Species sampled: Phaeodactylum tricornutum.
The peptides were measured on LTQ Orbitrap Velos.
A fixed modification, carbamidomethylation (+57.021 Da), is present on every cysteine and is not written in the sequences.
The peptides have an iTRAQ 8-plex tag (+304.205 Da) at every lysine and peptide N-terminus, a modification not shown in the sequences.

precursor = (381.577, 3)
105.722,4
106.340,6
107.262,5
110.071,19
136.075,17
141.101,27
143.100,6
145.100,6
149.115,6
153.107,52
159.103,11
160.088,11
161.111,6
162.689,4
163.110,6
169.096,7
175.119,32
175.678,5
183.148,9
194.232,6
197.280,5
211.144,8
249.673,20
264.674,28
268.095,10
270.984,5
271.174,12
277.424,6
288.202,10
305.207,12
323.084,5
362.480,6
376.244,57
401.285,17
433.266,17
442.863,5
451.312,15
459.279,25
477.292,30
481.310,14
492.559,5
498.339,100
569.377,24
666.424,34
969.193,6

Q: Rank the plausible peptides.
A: {"ATPAPLIR": 0.99}

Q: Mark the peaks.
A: 141.10 [int. PA-CO], 169.10 [int. PA], 175.12 [y(1)], 183.15 [int. PL-CO], 211.14 [int. PL], 249.67 [y(4)(2+)], 271.17 [y(2)-NH3], 288.20 [y(2)], 305.21 [cleaved tag], 376.24 [b(1)], 401.29 [y(3)], 459.28 [b(2)-H2O], 477.29 [b(2)], 481.31 [y(4)-NH3], 498.34 [y(4)], 569.38 [y(5)], 666.42 [y(6)]

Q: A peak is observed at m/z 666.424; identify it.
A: The peak at m/z 666.424 is y(6): the last 6 residues (PAPLIR), charge 1+.

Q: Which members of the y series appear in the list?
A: y1, y2, y3, y4, y5 and y6.